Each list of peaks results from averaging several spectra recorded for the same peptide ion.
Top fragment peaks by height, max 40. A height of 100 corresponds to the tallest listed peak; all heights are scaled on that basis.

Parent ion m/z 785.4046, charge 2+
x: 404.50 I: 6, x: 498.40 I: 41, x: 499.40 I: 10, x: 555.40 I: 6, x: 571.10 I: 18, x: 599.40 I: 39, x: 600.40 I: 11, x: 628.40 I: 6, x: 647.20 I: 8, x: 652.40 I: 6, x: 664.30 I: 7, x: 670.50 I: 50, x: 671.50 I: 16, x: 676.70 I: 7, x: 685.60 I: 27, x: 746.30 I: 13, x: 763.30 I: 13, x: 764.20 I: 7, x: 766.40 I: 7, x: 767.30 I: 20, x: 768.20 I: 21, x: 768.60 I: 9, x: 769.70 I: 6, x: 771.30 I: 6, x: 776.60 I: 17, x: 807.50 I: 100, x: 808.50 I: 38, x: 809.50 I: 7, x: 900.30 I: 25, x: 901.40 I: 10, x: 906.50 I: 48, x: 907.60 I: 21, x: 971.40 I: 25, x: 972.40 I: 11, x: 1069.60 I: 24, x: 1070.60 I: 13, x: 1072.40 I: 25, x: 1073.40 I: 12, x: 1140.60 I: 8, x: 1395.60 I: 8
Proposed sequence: AENDAYVHATPLIR
Confidence in the match: 99%
Other contenders: none in contention
Chemical formula: C69H108N20O22; Protein match: Dihydrolipoyllysine-residue acetyltransferase component of pyruvate dehydrogenase complex (aceF, P06959); Protein's organism: Escherichia coli; Order not shown by the fragments: A1-E2, P11-I13
Annotation: 404.50: y7++ | 498.40: y4+ | 499.40: y4+ isotope | 571.10: y10++ | 599.40: y5+ | 600.40: y5+ isotope | 628.40: y11++ | 647.20: b6-NH3+ | 652.40: y6-H2O+ | 664.30: b6+ | 670.50: y6+ | 671.50: y6+ isotope | 685.60: y12++ | 746.30: b7-NH3+ | 763.30: b7+ | 764.20: b7+ isotope | 776.60: prec-H2O++ | 807.50: y7+ | 808.50: y7+ isotope | 900.30: b8+ | 901.40: b8+ isotope | 906.50: y8+ | 907.60: y8+ isotope | 971.40: b9+ | 972.40: b9+ isotope | 1069.60: y9+ | 1070.60: y9+ isotope | 1072.40: b10+ | 1073.40: b10+ isotope | 1140.60: y10+ | 1395.60: b13+

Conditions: The sample derives from Escherichia coli. Fragmentation was carried out by CID. Fragment masses are of low resolution, good to about 0.5 m/z.